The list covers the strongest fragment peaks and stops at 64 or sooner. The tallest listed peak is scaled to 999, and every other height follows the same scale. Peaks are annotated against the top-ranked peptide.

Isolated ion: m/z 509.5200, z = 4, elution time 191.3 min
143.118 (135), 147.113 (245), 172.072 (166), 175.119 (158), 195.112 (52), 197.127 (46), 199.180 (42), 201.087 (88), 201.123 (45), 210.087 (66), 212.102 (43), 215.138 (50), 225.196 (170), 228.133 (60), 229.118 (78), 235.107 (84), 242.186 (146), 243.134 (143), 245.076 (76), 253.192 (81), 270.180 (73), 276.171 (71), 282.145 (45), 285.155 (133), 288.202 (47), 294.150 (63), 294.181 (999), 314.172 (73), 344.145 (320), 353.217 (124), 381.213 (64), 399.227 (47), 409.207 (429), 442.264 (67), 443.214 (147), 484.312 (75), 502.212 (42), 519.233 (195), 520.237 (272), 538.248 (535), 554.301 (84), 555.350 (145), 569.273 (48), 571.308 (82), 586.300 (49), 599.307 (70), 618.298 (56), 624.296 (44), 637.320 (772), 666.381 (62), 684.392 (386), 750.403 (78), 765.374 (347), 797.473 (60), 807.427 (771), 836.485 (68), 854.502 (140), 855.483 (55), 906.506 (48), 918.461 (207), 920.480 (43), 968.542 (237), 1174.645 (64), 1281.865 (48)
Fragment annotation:
m/z 147.11: y1
m/z 172.07: int. GN
m/z 201.09: int. EA
m/z 201.12: int. VE-28
m/z 215.14: int. LE-28
m/z 229.12: int. VE
m/z 242.19: b2
m/z 243.13: int. LE
m/z 245.08: int. ED
m/z 270.18: int. GLV
m/z 276.17: y2-18
m/z 285.16: int. LGN
m/z 294.18: y2
m/z 314.17: int. LEA
m/z 344.15: int. VED
m/z 399.23: int. GLVE
m/z 409.21: y3
m/z 442.26: int. KLEA
m/z 443.21: int. LEAE
m/z 484.31: b4
m/z 520.24: y4-18
m/z 538.25: y4
m/z 555.35: b5
m/z 637.32: y5
m/z 666.38: b6-18
m/z 684.39: b6
m/z 750.40: y6
m/z 797.47: b7
m/z 807.43: y7
m/z 836.49: b8-18
m/z 854.50: b8
m/z 918.46: y8-17
m/z 968.54: b9
Possible identities:
1) LKLEAELGNMQGLVEDFK at M+1 (90%)
PTMs: none; Chemical formula: C90H148N22O29S; Share of listed intensity explained: 74%; Source protein: Keratin, type II cytoskeletal 8 (KRT8, P05787); Residues: 159-176; Neutral mass: 2034.051 Da (M+1 peak); Stretches of unproven order: L1-K2, L3-E4, M10-Q11

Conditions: Organism of origin: Homo sapiens. The proteins underwent trypsin digestion. Dissociation method: HCD.